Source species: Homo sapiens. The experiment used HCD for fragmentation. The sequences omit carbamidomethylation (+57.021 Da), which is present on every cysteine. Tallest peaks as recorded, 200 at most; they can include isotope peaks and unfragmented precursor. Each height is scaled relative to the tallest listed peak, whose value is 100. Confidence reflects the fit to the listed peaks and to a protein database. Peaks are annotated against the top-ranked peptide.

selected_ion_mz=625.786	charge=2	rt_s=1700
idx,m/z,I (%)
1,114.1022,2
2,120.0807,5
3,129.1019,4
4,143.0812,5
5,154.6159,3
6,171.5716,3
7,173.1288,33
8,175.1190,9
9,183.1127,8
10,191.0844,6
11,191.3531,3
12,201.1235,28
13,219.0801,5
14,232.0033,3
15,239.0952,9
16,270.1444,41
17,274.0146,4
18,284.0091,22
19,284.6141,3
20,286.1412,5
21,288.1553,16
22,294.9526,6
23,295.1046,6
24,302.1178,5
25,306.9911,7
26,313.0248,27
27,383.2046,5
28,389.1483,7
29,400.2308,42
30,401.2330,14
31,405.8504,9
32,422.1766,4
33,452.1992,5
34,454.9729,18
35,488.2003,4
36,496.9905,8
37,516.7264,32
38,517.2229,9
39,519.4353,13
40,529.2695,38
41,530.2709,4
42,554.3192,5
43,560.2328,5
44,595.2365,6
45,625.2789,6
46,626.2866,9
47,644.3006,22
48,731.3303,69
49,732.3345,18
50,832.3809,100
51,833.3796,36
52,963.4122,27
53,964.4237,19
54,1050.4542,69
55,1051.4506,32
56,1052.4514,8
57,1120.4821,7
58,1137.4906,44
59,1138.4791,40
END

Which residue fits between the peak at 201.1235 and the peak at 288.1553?
The spacing of 87.0318 matches serine (S), whose residue mass is 87.0320.

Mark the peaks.
175.1190 y1
400.2308 y3
529.2695 y4
644.3006 y5
731.3303 y6
832.3809 y7
963.4122 y8
1050.4542 y9
1137.4906 y10
201.1235 b2
288.1553 b3
383.2046 y3-NH3
516.7264 y9-H2O^2
183.1127 b2-H2O
270.1444 b3-H2O
173.1288 a2
191.0844 SM-CO internal
219.0801 SM internal
401.2330 y3+i
530.2709 y4+i
732.3345 y6+i
833.3796 y7+i
964.4237 y8+i
1051.4506 y9+i
1052.4514 y9+2i

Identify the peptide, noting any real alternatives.
ISSMTSDEPQR
Confidence: 0.99
Also possible: none close

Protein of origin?
Protein FAN (NSMAF, Q92636), residues 840 to 850.

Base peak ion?
The identity of the m/z 832.3809 peak is y7: the last 7 residues (TSDEPQR), charge 1+.

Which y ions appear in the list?
y1, y3, y4, y5, y6, y7, y8, y9 and y10.

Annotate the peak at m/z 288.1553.
The signal at m/z 288.1553 is annotated b3: the first 3 residues (ISS), charge 1+.